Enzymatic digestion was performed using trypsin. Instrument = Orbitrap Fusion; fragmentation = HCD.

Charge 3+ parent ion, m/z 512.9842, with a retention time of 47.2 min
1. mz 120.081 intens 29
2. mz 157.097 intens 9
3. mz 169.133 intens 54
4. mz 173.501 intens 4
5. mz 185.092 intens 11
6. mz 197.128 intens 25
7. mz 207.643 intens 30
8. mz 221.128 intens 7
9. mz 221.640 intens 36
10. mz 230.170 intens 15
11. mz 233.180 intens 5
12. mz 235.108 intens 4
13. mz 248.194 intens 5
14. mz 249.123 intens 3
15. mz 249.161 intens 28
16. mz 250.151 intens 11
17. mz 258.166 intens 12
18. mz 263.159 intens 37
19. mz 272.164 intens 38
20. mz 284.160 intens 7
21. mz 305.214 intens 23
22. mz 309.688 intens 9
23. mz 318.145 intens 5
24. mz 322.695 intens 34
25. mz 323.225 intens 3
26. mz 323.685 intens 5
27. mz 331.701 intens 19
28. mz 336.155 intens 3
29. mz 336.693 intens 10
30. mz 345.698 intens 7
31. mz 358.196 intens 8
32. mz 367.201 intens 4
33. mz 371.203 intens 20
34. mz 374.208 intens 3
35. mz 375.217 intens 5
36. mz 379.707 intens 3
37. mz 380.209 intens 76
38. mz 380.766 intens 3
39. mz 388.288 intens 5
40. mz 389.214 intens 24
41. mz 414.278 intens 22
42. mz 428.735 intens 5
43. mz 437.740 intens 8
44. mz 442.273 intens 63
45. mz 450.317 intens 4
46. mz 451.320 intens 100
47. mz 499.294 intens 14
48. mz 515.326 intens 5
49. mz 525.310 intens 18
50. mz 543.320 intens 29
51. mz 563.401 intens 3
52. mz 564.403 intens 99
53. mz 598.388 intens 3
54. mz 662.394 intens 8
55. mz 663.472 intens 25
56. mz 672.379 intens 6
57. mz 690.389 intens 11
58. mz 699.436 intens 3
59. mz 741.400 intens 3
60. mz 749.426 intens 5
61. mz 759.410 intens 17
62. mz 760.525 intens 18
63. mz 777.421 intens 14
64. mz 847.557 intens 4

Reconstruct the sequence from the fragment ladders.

The neutral mass calculated from the precursor m/z 512.9842 and charge 3+ is 1535.931 Da.

From a start of water plus a proton (19.018), the y ions read from the C-terminal end:
y1 451.320: +432.302 = K(+304.21)
y2 564.403: +113.083 = L/I
y3 663.472: +99.069 = V
y4 760.525: +97.053 = P
y5 847.557: +87.032 = S
Whole peptide (MH+) minus the last y ion: 689.38 = an unassigned stretch

Series: b; read from: N-terminus; start: a proton (1.007):
b1 442.273: +441.266 = H with the terminal +304.21
b2 543.320: +101.047 = T
b3 690.389: +147.069 = F
b4 777.421: +87.032 = S

The match is [TMTpro]-HTFSPVIK[TMTpro] (calculated mass 1535.932 Da). Caveat: nothing in these steps tells L from I.

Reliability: 99%
Interpreted peaks:
- 120.081: imm(F)
- 157.097: int(SP-CO)
- 169.133: int(PV-CO)
- 185.092: int(SP)
- 197.128: int(PV)
- 221.128: int(TF-CO)
- 221.640: b1(2+)
- 235.108: int(FS)
- 249.123: int(TF)
- 263.159: b2-H2O(2+)
- 272.164: b2(2+)
- 284.160: int(SPV)
- 305.214: whole tag
- 318.145: int(TFS-H2O)
- 336.155: int(TFS)
- 336.693: b3-H2O(2+)
- 345.698: b3(2+)
- 380.209: b4-H2O(2+)
- 380.766: y4(2+)
- 389.214: b4(2+)
- 414.278: a1
- 428.735: b5-H2O(2+)
- 437.740: b5(2+)
- 442.273: b1
- 451.320: y1
- 515.326: a2
- 525.310: b2-H2O
- 543.320: b2
- 564.403: y2
- 662.394: a3
- 663.472: y3
- 672.379: b3-H2O
- 690.389: b3
- 749.426: a4
- 759.410: b4-H2O
- 760.525: y4
- 777.421: b4
- 847.557: y5